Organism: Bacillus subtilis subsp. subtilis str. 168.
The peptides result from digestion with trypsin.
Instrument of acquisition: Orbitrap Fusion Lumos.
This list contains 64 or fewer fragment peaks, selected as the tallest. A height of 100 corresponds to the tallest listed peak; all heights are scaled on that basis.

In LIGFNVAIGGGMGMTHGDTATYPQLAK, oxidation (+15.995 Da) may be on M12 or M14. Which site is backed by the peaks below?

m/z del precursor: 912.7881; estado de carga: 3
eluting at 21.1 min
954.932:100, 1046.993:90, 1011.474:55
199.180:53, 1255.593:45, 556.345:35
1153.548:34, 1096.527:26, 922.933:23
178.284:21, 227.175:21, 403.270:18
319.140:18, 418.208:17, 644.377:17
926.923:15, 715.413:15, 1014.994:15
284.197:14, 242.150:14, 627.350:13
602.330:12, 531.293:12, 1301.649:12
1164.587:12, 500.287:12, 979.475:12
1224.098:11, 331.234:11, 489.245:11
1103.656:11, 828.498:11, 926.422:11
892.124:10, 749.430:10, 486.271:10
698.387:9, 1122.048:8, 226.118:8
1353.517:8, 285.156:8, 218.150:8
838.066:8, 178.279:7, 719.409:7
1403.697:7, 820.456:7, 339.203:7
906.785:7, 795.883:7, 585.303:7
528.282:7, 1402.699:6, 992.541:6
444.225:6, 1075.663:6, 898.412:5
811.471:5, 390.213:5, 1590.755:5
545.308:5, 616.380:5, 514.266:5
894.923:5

The location is M12: LIGFNVAIGGGM[+15.9949]GMTHGDTATYPQLAK. y_15^2+ at 795.883 and y_15 at 1590.755 will fit M12 but will not fit M14.

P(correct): 0.98
Peak assignments: 954.932 = y_19^2+, 1046.993 = y_21^2+, 1011.474 = y_20^2+, 199.180 = a_2, 1255.593 = y_25^2+, 556.345 = y_5, 1153.548 = y_23^2+, 1096.527 = y_22^2+, 922.933 = y_19-CH4SO^2+, 227.175 = b_2, 319.140 = int(GFN), 418.208 = int(GFNV), 644.377 = b_6, 926.923 = y_18^2+ isotope, 715.413 = b_7, 1014.994 = y_21-CH4SO^2+, 284.197 = b_3, 242.150 = int(QL), 627.350 = b_6-NH3, 1301.649 = y_12, 1164.587 = y_11, 979.475 = y_20-CH4SO^2+, 331.234 = y_3, 828.498 = b_8, 926.422 = y_18^2+, 698.387 = b_7-NH3, 226.118 = int(PQ), 285.156 = int(NVA), 218.150 = y_2, 719.409 = y_6, 1403.697 = y_13 isotope, 820.456 = y_7, 339.203 = int(PQL), 906.785 = prec-H2O^3+, 795.883 = y_15^2+, 528.282 = b_5-NH3, 1402.699 = y_13, 992.541 = y_9, 811.471 = b_8-NH3, 1590.755 = y_15, 545.308 = b_5, 616.380 = a_6